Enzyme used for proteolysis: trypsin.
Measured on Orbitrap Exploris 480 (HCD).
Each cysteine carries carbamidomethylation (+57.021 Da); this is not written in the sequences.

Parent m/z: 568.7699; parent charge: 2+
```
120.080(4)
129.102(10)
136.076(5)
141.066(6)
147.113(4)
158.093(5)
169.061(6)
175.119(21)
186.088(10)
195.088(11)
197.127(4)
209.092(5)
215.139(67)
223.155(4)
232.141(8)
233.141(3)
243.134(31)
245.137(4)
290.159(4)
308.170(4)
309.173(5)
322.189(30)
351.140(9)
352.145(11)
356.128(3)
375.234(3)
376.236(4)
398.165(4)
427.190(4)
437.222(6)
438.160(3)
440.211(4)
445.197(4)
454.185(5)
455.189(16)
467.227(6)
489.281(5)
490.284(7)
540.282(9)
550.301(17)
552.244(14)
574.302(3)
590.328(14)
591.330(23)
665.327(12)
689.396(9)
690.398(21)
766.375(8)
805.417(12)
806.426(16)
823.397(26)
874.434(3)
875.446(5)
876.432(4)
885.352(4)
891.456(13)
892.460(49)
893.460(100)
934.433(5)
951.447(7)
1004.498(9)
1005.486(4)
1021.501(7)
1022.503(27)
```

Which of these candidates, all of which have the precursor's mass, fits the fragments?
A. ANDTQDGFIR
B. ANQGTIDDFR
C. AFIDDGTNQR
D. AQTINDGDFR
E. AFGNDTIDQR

It is B, ANQGTIDDFR. Matched b and y ions by option: 3 for A, 8 for B, 1 for C, 3 for D and 1 for E.

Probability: 99%
Fragment annotation:
120.08	immonium F
158.09	a2+
169.06	b2-NH3+
175.12	y1+
186.09	b2+
322.19	y2+
455.19	b5-NH3+
467.23	y8-H2O++
552.24	y4+
665.33	y5+
766.38	y6+
823.40	y7+
934.43	y8-NH3+
951.45	y8+
Probable second peptide in the scan: LESDVTNSIR, 2+, precursor 567.29. Ions: b2+ 243.13, y3+ 375.23, b4+ 445.20, y4+ 489.28, y5+ 590.33, y6+ 689.40, y8+ 891.46